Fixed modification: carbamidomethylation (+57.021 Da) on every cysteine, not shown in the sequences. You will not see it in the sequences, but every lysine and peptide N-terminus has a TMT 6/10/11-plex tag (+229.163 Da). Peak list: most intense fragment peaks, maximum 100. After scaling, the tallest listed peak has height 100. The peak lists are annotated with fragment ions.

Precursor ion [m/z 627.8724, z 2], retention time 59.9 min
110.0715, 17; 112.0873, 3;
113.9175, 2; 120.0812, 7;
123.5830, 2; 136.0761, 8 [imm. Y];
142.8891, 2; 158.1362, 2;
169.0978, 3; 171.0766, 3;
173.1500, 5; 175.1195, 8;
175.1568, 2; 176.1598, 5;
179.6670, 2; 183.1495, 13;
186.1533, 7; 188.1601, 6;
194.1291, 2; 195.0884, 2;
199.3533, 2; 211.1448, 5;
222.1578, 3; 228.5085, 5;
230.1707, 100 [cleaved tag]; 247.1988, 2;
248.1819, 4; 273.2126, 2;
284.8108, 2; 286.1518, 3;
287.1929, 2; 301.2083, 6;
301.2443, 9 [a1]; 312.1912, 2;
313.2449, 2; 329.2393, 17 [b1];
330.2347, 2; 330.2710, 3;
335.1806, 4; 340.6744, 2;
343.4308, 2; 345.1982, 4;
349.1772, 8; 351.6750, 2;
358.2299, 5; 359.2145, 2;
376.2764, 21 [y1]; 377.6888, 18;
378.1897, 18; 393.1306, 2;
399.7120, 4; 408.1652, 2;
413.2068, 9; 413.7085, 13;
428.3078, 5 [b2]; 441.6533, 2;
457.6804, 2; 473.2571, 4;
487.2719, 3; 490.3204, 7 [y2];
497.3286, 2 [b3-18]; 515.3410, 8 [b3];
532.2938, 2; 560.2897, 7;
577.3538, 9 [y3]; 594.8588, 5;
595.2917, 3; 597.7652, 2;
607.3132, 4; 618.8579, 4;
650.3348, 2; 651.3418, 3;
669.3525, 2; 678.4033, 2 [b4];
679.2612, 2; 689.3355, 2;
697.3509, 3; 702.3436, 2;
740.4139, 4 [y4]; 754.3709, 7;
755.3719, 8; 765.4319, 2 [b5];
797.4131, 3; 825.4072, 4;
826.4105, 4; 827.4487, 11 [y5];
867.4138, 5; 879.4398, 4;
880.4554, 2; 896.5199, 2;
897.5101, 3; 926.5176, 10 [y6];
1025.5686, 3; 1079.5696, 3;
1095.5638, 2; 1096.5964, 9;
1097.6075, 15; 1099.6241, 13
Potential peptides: {"VVSYSNK": "99%"}
Molecular formula: C51[13C]8H97N11[15N]2O16
Calculated monoisotopic mass: 1253.7385 Da
Backbone bonds with an ion: 6 of 6
Source protein: Small ribosomal subunit protein mS29 (RSM23, Q01163)
Location: 93-99
Taxon: Saccharomyces cerevisiae
Stretches of unproven order: none

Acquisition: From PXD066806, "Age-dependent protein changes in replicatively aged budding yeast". This one is from Saccharomyces cerevisiae. Conditions of this sample: strain: BY4743 (diploid); material: isolated nuclei. Protease: trypsin. Mass spectrometer used: Q Exactive.